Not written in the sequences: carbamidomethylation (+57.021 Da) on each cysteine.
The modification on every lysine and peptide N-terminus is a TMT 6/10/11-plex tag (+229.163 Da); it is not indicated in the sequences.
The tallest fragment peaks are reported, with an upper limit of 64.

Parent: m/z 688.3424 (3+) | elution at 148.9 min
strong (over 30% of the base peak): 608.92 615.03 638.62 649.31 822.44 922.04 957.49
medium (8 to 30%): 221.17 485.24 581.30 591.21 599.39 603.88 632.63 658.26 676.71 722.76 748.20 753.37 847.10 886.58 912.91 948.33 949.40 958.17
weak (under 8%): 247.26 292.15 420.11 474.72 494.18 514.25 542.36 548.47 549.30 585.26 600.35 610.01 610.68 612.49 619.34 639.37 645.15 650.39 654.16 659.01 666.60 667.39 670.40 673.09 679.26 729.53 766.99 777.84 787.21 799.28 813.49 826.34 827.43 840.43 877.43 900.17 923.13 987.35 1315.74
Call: GFGYVSFQTVEQAQAAM, 90%
Modified residues: only the fixed ones
Elemental formula: C90[13C]4H140N21[15N]O28S
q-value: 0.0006
Species: Paratrimastix pyriformis
Precursor neutral mass: 2062.005 Da
Specificity: one end was not made by the enzyme
Order taken from the database: G1-Y4, Q12-A13
Peak labels: {"221.17": "y2", "292.15": "y3", "420.11": "y4", "608.92": "b9(2+)", "619.34": "y6", "649.31": "b10-18(2+)", "654.16": "b4", "658.26": "b10(2+)", "722.76": "b11(2+)", "748.20": "y7", "753.37": "b5", "813.49": "b13-18(2+)", "822.44": "b13(2+)", "840.43": "b6", "847.10": "y8", "877.43": "b14-18(2+)", "886.58": "b14(2+)", "912.91": "b15-18(2+)", "922.04": "b15(2+)", "948.33": "y9", "957.49": "b16(2+)", "987.35": "b7", "1315.74": "b10"}

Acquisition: The sample analysed here came from Paratrimastix pyriformis. Proteolytic enzyme: trypsin. MS2 spectra: CID, acquired on Orbitrap Fusion. Fragments were measured at unit resolution, so match them within 0.5 m/z.